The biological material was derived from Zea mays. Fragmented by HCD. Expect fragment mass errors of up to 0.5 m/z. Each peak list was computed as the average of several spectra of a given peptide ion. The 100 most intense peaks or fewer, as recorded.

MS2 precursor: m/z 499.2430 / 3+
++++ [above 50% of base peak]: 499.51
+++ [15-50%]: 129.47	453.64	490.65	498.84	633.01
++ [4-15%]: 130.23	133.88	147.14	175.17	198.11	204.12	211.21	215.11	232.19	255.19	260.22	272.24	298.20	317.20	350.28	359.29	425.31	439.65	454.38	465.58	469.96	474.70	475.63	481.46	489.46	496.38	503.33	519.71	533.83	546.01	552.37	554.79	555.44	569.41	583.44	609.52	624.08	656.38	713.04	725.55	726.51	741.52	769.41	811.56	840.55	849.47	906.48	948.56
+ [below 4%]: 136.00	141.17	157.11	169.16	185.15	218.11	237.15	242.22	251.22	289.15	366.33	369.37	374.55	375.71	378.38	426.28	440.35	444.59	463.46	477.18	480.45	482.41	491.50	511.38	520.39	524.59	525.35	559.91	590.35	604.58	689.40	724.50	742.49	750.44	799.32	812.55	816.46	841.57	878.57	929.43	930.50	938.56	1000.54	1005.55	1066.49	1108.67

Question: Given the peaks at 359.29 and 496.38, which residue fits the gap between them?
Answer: The spacing of 137.09 matches histidine (H), whose residue mass is 137.06.

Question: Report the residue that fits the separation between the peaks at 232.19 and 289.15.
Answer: The gap equals 56.96 and corresponds to glycine (G), which has a residue mass of 57.02.

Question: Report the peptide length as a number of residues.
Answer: 13 residues long.

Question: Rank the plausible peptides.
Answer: AC(cam)GVC(cam)HSDLHVLK [99%]

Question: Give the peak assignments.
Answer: {"147.14": "y1", "204.12": "a2", "232.19": "b2", "260.22": "y2", "289.15": "b3", "359.29": "y3", "475.63": "y12(3+)", "496.38": "y4", "554.79": "y9(2+)", "569.41": "b10(2+)", "604.58": "y10(2+)", "609.52": "y5", "633.01": "y11(2+)", "713.04": "y12(2+)", "724.50": "y6", "811.56": "y7", "812.55": "y7 13C", "948.56": "y8", "1000.54": "b9", "1108.67": "y9"}